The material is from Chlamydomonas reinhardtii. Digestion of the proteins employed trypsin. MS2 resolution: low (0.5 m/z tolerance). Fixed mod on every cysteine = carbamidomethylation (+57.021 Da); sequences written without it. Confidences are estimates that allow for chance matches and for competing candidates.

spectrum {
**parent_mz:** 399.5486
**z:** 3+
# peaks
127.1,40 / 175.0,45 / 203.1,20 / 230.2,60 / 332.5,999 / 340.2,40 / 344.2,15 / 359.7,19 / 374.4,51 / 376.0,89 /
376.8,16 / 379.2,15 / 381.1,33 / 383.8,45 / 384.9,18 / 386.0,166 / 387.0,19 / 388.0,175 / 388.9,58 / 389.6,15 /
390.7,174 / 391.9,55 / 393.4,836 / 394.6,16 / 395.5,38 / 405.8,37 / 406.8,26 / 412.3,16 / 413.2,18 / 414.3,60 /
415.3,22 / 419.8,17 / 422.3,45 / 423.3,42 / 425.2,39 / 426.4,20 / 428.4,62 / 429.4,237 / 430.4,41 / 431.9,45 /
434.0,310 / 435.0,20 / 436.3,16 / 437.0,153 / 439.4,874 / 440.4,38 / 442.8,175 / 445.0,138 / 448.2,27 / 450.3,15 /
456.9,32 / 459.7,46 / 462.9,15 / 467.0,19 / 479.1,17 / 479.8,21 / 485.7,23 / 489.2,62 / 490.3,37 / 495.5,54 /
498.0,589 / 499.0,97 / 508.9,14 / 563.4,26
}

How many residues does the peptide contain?
Length: 10 residues.

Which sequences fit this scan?
AMHAVIDRQR
Match confidence: near certain
Could also be: none close

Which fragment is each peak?
y7²⁺ = 429.4 | y8²⁺ +H = 498.0 | y8³⁺ = 332.5 | y9²⁺ +M = 563.4 | y9³⁺ = 376.0 | b2 +AM = 203.1 | b3 +H = 340.2

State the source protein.
Ribulose bisphosphate carboxylase large chain (rbcL, P00877), residues 296 to 305.

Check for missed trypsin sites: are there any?
The missed-cleavage count is 1, with no cut after R8.

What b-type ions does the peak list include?
b2 and b3.